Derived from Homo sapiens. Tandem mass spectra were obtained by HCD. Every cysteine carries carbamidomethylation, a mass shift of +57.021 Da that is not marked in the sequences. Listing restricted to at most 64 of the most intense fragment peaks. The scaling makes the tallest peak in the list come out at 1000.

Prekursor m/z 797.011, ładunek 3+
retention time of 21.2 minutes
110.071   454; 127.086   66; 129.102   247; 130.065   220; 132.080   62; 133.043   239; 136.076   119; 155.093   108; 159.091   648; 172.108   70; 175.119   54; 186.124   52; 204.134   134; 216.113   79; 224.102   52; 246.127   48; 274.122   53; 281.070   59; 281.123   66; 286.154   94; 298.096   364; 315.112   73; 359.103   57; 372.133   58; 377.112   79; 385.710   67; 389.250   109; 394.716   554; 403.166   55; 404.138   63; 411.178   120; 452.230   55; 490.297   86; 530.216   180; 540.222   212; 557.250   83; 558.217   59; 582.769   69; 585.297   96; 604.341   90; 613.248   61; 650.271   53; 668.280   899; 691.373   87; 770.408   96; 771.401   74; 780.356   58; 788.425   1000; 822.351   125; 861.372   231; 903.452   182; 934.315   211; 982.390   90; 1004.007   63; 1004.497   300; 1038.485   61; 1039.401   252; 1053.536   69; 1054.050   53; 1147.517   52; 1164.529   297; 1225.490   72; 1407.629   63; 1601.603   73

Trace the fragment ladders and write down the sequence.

Precursor m/z 797.011 at 3+ works out to 2388.011 Da neutral mass.

y ions in order from the C-terminus, measured from water plus a proton (19.018):
y2 204.134: +185.116 = a gap that may be G + K (this step gives no order)
y4 389.250: +185.116 = a gap that may be G + K (this step gives no order)
y5 490.297: +101.047 = T
y6 604.341: +114.044 = N
y7 691.373: +87.032 = S
y8 788.425: +97.052 = P
y9 903.452: +115.027 = D
y10 1004.497: +101.045 = T
y11 1164.529: +160.032 = C(+57.02)
y13 1407.629: +243.100 = a gap that may be D + Q, or E + N, or G + W (this step gives no order)
How far from the last y ion to MH+? 981.39 = an unread stretch

b series (read from the N-terminus; start 1.007, a proton):
b2 298.096: +297.089 = a gap that may be C(+57.02) + H (this step gives no order)
b3 411.178: +113.082 = L/I
b4 540.222: +129.044 = E
b5 668.280: +128.058 = Q
b7 822.351: +154.071 = a gap that may be G + P (this step gives no order)
b8 982.390: +160.039 = C(+57.02)
b9 1039.401: +57.011 = G
b10 1225.490: +186.089 = W
b ion 1601.603: +376.113 = an unread stretch

These steps get as far as <gap 297.089>LEQ<gap 154.071>CGWCTDPSNT<gap 185.116><gap 185.116>, leaving the gaps open. L stands for leucine or isoleucine, which have the same mass.

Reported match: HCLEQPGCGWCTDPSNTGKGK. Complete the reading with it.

297.089: HC[Carbamidomethyl], 297.090 by calculation
154.071: PG, 154.074 by calculation
185.116: GK, 185.116 by calculation
185.116: GK, 185.116 by calculation
Peptide mass: 2388.005 Da (calculated).

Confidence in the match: 0.99
Fragment assignments: {"y2": 204.134, "y4": 389.250, "y5": 490.297, "y6": 604.341, "y7": 691.373, "y8": 788.425, "y8 2+": 394.716, "y9": 903.452, "y9 2+": 452.230, "y10": 1004.497, "y11": 1164.529, "y11 2+": 582.769, "y13": 1407.629, "y16 2+": 861.372, "b2": 298.096, "b3": 411.178, "b4": 540.222, "b5": 668.280, "b7": 822.351, "b8": 982.390, "b9": 1039.401, "b10": 1225.490, "b10 2+": 613.248, "b13": 1601.603, "y1-H2O": 129.102, "y2-H2O": 186.124, "y8-H2O": 770.408, "y8-NH3": 771.401, "y8-H2O 2+": 385.710, "b5-H2O": 650.271, "b7-NH3 2+": 403.166, "internal CL-CO": 246.127, "internal CL": 274.122, "internal PGC": 315.112, "internal CTD-H2O": 359.103, "internal PGCG": 372.133, "internal CTD": 377.112, "internal CGW": 404.138, "internal PSNTGK": 585.297, "immonium H": 110.071, "immonium C(cam)": 133.043, "immonium W": 159.091}